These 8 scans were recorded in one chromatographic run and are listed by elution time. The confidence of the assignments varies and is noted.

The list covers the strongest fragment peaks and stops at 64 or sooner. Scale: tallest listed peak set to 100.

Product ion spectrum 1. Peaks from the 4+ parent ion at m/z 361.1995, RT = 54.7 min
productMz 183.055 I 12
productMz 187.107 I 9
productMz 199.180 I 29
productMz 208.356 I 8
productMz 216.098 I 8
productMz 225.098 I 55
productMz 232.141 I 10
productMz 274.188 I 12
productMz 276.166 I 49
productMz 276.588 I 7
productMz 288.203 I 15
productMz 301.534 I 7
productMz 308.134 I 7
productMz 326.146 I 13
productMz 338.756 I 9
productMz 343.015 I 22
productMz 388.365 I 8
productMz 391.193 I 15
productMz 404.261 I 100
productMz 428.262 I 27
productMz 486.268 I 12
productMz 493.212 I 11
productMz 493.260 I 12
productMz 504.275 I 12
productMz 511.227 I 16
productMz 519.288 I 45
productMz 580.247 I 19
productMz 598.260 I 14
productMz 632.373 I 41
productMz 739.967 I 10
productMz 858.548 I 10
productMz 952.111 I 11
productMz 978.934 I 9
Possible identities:
1) VSHTNASILDTRK	90%
Share of listed intensity explained: 35%
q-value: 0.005
Order not shown by the fragments: V1-S2, H3-I8, T11-K13
Fragment matches: 404.261 (y3), 519.288 (y4), 632.373 (y5), 187.107 (b2), 308.134 (int SHT-H2O), 326.146 (int SHT), 486.268 (int LDTR)

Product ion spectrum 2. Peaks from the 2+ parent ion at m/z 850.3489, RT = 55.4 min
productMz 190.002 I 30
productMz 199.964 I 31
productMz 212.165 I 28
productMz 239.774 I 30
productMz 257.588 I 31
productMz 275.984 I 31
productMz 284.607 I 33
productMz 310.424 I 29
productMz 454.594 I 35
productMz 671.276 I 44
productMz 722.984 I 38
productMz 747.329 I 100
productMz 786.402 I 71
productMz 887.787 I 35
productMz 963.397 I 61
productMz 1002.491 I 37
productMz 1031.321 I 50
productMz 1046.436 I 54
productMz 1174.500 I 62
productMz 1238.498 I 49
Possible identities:
1) GM[+15.9949]GSLGAM[+15.9949]SEPEGSSDR	60%
2) another sequence or form	40%
Fragment matches: 747.329 (y7), 963.397 (y9), 1238.498 (y12), 1046.436 (y10-CH4SO), 1174.500 (y12-CH4SO)

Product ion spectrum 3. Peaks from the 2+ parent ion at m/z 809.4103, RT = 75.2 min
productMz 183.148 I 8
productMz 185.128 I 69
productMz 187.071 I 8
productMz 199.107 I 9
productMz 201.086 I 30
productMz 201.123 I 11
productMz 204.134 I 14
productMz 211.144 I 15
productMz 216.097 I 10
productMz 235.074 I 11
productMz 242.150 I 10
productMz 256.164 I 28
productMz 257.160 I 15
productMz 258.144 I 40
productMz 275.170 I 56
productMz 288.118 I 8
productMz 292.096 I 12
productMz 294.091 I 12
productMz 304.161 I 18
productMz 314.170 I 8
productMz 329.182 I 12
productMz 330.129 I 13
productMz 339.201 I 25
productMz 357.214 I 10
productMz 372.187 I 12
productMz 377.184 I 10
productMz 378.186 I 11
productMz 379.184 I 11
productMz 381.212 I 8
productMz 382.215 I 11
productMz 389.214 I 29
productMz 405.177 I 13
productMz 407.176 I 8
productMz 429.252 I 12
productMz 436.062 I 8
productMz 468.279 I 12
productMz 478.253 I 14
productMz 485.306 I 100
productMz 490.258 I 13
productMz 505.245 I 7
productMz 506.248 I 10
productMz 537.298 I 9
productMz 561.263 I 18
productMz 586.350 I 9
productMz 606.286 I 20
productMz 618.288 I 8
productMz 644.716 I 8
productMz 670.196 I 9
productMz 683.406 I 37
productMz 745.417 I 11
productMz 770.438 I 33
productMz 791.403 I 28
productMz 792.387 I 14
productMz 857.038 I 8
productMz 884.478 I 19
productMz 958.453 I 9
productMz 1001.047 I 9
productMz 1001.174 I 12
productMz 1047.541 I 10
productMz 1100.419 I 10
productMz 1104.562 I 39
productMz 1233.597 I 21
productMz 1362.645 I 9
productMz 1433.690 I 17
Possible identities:
1) ALAEEGYNSPTPIQK	99%
Share of listed intensity explained: 59%
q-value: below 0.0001
Order not shown by the fragments: A1-L2, P12-I13, Q14-K15
Fragment matches: 275.170 (y2), 485.306 (y4), 586.350 (y5), 683.406 (y6), 770.438 (y7), 884.478 (y8), 1047.541 (y9), 1104.562 (y10), 1233.597 (y11), 1362.645 (y12), 1433.690 (y13), 185.128 (b2), 256.164 (b3), 257.160 (y2-H2O), 258.144 (y2-NH3), 468.279 (y4-NH3), 183.148 (int PI-CO), 187.071 (int EG), 199.107 (int PT), 201.086 (int AE), 211.144 (int PI), 242.150 (int IQ), 314.170 (int LAE), 330.129 (int AEE), 339.201 (int PIQ), 537.298 (int PTPIQ)

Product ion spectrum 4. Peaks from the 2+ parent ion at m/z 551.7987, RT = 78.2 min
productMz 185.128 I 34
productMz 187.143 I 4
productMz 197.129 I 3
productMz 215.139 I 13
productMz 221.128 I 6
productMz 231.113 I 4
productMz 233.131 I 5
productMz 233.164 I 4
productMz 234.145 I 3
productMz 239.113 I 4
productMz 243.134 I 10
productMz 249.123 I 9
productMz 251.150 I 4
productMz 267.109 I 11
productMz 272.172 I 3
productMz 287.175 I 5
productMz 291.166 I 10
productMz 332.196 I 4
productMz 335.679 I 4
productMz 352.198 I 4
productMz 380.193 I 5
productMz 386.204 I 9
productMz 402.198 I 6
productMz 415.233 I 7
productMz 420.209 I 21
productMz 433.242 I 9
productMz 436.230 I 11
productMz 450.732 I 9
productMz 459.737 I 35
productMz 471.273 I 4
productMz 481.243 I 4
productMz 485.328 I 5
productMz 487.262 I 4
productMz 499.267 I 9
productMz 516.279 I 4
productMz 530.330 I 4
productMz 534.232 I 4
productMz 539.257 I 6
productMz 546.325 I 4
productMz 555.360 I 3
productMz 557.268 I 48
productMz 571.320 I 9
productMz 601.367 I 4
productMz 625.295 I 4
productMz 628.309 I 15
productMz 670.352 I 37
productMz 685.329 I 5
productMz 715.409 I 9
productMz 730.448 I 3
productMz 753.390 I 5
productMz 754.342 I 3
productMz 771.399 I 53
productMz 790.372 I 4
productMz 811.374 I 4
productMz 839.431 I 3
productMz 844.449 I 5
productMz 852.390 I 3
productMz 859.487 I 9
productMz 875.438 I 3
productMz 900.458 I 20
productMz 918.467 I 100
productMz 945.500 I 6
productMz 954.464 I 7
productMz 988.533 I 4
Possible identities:
1) AIFTIHEGSK	99%
Share of listed intensity explained: 76%
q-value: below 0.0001
Order not shown by the fragments: S9-K10
Fragment matches: 234.145 (y2), 291.166 (y3), 420.209 (y4), 557.268 (y5), 670.352 (y6), 335.679 (y6^2), 771.399 (y7), 386.204 (y7^2), 918.467 (y8), 459.737 (y8^2), 516.279 (y9^2), 185.128 (b2), 332.196 (b3), 433.242 (b4), 546.325 (b5), 402.198 (y4-H2O), 539.257 (y5-H2O), 753.390 (y7-H2O), 900.458 (y8-H2O), 450.732 (y8-H2O^2), 415.233 (b4-H2O), 187.143 (int TI-CO), 197.129 (int TI-H2O), 215.139 (int TI), 221.128 (int FT-CO), 231.113 (int FT-H2O), 239.113 (int HE-CO), 249.123 (int FT), 251.150 (int IH), 267.109 (int HE), 352.198 (int TIH), 380.193 (int IHE), 481.243 (int TIHE), 499.267 (int FTIH)

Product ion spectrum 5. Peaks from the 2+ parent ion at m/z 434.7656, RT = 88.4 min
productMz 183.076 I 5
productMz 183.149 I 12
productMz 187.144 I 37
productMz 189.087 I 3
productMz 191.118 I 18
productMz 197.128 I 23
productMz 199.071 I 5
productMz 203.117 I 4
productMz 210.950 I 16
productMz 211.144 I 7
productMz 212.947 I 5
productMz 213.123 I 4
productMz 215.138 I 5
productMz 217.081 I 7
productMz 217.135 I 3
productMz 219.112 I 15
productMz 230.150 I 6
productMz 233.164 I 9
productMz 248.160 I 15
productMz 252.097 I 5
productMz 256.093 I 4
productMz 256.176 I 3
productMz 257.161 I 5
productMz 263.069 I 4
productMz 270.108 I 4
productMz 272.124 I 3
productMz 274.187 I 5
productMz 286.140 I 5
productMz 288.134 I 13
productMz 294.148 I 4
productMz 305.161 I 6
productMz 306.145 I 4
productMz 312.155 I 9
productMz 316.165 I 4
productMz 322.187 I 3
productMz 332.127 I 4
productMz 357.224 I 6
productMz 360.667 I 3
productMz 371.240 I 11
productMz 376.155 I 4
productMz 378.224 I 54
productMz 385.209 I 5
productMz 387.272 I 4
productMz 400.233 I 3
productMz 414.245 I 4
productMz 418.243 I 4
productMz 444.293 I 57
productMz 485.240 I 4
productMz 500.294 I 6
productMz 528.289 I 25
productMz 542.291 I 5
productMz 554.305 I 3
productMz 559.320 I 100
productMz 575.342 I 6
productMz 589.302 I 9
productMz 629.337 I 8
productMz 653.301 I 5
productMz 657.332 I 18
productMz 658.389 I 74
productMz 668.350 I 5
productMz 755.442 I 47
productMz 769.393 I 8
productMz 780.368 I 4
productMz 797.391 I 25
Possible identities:
1) IPVDGLVR	99%
Share of listed intensity explained: 53%
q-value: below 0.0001
Order not shown by the fragments: V7-R8
Fragment matches: 274.187 (y2), 387.272 (y3), 444.293 (y4), 559.320 (y5), 658.389 (y6), 755.442 (y7), 378.224 (y7^2), 211.144 (b2), 256.176 (y2-H2O), 257.161 (y2-NH3), 542.291 (y5-NH3), 183.149 (a2), 197.128 (int PV), 272.124 (int VDG), 286.140 (int DGL), 312.155 (int PVD), 385.209 (int VDGL)

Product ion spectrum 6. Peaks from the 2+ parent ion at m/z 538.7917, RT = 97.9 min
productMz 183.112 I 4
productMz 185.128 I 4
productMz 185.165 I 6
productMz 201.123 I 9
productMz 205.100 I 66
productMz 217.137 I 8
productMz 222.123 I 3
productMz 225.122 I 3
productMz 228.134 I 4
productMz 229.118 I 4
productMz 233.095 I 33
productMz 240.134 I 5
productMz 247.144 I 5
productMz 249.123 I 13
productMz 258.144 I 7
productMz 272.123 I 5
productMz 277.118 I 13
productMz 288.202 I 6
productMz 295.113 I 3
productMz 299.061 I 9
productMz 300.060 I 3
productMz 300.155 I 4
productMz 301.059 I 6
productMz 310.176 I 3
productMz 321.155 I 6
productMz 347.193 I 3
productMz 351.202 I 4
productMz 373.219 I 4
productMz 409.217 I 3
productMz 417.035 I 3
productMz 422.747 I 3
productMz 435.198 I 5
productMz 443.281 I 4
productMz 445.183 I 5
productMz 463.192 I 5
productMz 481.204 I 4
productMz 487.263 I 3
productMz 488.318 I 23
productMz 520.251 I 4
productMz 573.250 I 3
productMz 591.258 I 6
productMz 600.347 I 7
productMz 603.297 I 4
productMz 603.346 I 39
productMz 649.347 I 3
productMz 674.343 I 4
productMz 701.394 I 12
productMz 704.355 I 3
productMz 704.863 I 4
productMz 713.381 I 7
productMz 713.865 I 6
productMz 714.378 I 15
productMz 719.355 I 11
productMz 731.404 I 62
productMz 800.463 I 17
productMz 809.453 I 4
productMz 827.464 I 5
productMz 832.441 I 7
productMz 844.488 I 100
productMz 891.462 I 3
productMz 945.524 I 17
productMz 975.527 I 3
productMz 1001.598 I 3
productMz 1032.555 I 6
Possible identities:
1) TMLQDTVLR	99%
Share of listed intensity explained: 56%
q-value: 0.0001
Order not shown by the fragments: T6-V7, L8-R9
Fragment matches: 288.202 (y2), 488.318 (y4), 603.346 (y5), 731.404 (y6), 844.488 (y7), 422.747 (y7^2), 975.527 (y8), 233.095 (b2), 714.378 (y6-NH3), 827.464 (y7-NH3), 205.100 (a2), 183.112 (int TV-H2O), 201.123 (int TV)

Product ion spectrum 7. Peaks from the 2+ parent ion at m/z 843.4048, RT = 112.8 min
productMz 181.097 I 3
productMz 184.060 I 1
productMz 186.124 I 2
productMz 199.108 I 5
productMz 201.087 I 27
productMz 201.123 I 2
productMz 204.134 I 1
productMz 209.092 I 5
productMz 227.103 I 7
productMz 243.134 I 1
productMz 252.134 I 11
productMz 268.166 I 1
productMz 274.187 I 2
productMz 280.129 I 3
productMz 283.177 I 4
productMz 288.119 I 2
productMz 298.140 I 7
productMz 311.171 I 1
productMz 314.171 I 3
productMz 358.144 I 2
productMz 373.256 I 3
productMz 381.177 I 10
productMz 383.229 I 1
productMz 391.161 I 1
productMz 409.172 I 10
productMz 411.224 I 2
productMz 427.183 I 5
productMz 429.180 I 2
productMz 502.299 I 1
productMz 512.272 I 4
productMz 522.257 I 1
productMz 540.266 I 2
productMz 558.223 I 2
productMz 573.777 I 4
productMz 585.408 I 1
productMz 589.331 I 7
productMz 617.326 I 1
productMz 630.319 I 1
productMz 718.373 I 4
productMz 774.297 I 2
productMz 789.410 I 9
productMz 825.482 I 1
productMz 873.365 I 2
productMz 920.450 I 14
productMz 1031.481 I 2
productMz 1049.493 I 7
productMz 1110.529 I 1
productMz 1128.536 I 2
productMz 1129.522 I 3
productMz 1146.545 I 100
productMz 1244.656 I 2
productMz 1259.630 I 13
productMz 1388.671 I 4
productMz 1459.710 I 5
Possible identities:
1) EPAELPEMAESEVVR	99%
Share of listed intensity explained: 85%
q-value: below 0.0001
Order not shown by the fragments: E1-P2, V14-R15
Fragment matches: 274.187 (y2), 373.256 (y3), 502.299 (y4), 589.331 (y5), 718.373 (y6), 789.410 (y7), 920.450 (y8), 1049.493 (y9), 1146.545 (y10), 573.777 (y10^2), 1259.630 (y11), 630.319 (y11^2), 1388.671 (y12), 1459.710 (y13), 227.103 (b2), 298.140 (b3), 427.183 (b4), 540.266 (b5), 1031.481 (y9-H2O), 1128.536 (y10-H2O), 1129.522 (y10-NH3), 209.092 (b2-H2O), 280.129 (b3-H2O), 409.172 (b4-H2O), 522.257 (b5-H2O), 199.108 (a2), 512.272 (a5), 201.087 (int AE), 243.134 (int EL), 288.119 (int AES), 314.171 (int AEL), 358.144 (int PEM), 411.224 (int PAEL), 429.180 (int PEMA), 558.223 (int PEMAE)

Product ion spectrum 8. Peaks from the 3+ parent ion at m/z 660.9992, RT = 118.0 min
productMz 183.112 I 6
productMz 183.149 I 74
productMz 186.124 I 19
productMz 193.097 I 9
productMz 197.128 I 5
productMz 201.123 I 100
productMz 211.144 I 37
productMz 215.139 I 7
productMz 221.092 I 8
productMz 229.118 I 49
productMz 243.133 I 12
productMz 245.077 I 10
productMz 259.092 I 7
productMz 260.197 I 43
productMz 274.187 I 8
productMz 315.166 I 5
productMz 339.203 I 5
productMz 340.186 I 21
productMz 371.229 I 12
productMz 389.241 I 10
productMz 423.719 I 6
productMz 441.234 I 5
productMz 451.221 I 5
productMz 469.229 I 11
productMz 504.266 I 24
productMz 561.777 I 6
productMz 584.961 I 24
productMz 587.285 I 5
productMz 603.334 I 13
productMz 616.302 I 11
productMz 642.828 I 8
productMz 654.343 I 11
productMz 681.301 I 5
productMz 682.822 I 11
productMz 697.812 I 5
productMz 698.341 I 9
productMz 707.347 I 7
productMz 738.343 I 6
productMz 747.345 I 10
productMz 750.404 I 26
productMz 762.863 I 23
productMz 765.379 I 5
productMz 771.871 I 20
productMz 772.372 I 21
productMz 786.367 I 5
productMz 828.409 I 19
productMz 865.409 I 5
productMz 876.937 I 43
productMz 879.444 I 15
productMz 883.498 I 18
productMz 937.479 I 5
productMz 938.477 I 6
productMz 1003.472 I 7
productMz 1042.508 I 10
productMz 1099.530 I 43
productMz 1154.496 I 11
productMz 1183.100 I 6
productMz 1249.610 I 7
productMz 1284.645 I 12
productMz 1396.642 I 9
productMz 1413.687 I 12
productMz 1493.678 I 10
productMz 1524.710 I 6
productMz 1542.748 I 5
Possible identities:
1) VEPLEEGKGYEFVDEIK	99%
Share of listed intensity explained: 80%
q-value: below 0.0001
Order not shown by the fragments: V1-E2, G7-K8, I16-K17
Fragment matches: 260.197 (y2), 389.241 (y3), 504.266 (y4), 603.334 (y5), 750.404 (y6), 879.444 (y7), 1042.508 (y8), 1099.530 (y9), 1284.645 (y11), 642.828 (y11^2), 1413.687 (y12), 707.347 (y12^2), 771.871 (y13^2), 828.409 (y14^2), 876.937 (y15^2), 584.961 (y15^3), 229.118 (b2), 371.229 (y3-H2O), 698.341 (y12-H2O^2), 1524.710 (y13-H2O), 762.863 (y13-H2O^2), 201.123 (a2), 183.149 (int PL-CO), 186.124 (int GK), 193.097 (int GY-CO), 211.144 (int PL), 215.139 (int LE-CO), 221.092 (int GY), 243.133 (int LE), 245.077 (int DE), 259.092 (int EE), 315.166 (int EGK), 340.186 (int EPL), 469.229 (int EPLE), 654.343 (int PLEEGK), 772.372 (y13^2 iso1)

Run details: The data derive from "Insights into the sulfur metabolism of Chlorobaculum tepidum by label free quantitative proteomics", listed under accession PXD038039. Sample from Chlorobaculum tepidum TLS. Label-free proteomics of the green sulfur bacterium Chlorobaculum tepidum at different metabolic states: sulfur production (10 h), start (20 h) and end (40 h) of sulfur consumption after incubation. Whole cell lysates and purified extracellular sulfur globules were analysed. Experimental condition: material: whole cell lysate; time: 20 hours post incubation. Proteolysis: trypsin. Fragmentation method: HCD.